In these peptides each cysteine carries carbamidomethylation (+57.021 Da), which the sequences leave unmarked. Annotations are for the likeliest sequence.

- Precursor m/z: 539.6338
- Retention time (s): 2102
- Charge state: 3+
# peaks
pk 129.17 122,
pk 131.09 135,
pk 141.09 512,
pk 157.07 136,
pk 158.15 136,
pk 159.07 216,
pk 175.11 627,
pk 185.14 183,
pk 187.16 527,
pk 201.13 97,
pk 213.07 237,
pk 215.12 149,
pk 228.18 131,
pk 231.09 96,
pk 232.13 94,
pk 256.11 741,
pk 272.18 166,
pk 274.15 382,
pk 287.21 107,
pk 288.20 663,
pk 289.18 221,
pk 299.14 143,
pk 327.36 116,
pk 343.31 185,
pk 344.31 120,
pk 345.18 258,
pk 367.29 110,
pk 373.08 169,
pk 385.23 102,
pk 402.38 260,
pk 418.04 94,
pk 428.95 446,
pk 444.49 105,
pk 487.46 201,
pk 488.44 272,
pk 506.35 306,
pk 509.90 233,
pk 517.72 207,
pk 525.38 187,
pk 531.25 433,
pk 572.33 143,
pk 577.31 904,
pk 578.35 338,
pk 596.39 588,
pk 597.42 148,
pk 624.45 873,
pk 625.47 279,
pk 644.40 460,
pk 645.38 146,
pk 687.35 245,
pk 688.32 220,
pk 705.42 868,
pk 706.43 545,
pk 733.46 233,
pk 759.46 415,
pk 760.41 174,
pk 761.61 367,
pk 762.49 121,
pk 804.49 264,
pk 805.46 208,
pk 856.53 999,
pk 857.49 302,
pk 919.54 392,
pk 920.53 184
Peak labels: 175.11: y1+ | 289.18: y2+ | 402.38: y3+ | 531.25: y4+ | 644.40: y5+ | 759.46: y6+ | 856.53: y7+ | 428.95: y7++ | 525.38: b5+ | 624.45: b6+ | 761.61: b7+ | 487.46: b9++ | 272.18: y2-NH3+ | 385.23: y3-NH3+ | 129.17: a1+ | 343.31: a3+ | 625.47: b6+ isotope | 645.38: y5+ isotope | 760.41: y6+ isotope | 762.49: b7+ isotope | 857.49: y7+ isotope
Shortlist: {"RITPGVHPDIELNR": "very high, 99%"}
Modifications: none | Calculated mass: 1615.8794 Da | Explained intensity: 37% | Bond coverage: 9 of 13 | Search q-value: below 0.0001 | Protein match: Maltokinase (mak, A0R6D9) | Organism: Mycolicibacterium smegmatis | Observed mass: 1615.880 Da | Order taken from the database: R1-G5

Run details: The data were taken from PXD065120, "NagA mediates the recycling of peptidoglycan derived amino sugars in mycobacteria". Taxon: Mycolicibacterium smegmatis. Enzymatic digestion was performed using trypsin. Note that the instrument was Orbitrap Fusion. Fragment m/z values are accurate only to about 0.5.